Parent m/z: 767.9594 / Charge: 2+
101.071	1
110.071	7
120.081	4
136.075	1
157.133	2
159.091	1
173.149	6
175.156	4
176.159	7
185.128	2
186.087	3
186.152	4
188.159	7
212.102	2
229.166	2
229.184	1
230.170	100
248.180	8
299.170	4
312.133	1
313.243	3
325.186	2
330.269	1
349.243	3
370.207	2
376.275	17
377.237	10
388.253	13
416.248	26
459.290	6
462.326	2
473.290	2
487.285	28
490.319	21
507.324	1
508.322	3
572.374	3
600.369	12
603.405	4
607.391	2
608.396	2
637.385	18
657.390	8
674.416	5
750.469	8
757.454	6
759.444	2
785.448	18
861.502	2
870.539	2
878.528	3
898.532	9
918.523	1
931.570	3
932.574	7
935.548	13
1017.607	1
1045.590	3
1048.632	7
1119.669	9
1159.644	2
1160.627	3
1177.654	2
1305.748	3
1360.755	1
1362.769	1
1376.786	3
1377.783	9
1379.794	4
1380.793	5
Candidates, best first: {"[TMT6plex]-WALGQIFNK[TMT6plex]": "near certain"}
Calculated monoisotopic mass: 1533.9073 Da
Mass error: -2.0 ppm
Intensity explained: 73%
Cleavages seen: 8 of 8
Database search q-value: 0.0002
Observed mass: 1533.904 Da
Residues whose order the peaks leave open: none
Interpreted peaks: intact tag at 230.17 | b2+ at 487.29 | b1+ at 416.25 | y2+ at 490.32 | b5+ at 785.45 | y3+ at 637.39 | y1+ at 376.28 | y6+ at 935.55 | a1+ at 388.25 | b3+ at 600.37 | y8+ at 1119.67 | b6+ at 898.53 | y4+ at 750.47 | b4+ at 657.39 | y7+ at 1048.63 | a2+ at 459.29 | a5+ at 757.45 | immonium F at 120.08 | int LGQ at 299.17 | int GQ at 186.09 | a3+ at 572.37 | y5+ at 878.53 | y2-NH3+ at 473.29 | a6+ at 870.54 | b8+ at 1159.64 | int AL at 185.13 | parent-NH3++ at 759.44 | int ALGQ at 370.21 | int AL-CO at 157.13 | y5-NH3+ at 861.50 | immonium Q at 101.07 | immonium W at 159.09 | y6-NH3+ at 918.52

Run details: The sample derives from Mus musculus. Experimental condition: material: primary lung fibroblasts; tmt channels: control, hypoosmotic, hyperosmotic, low temperature, high temperature (duplicates) mixed in one run. Protein cleavage by trypsin. The instrument was Q Exactive, and the fragmentation method was HCD.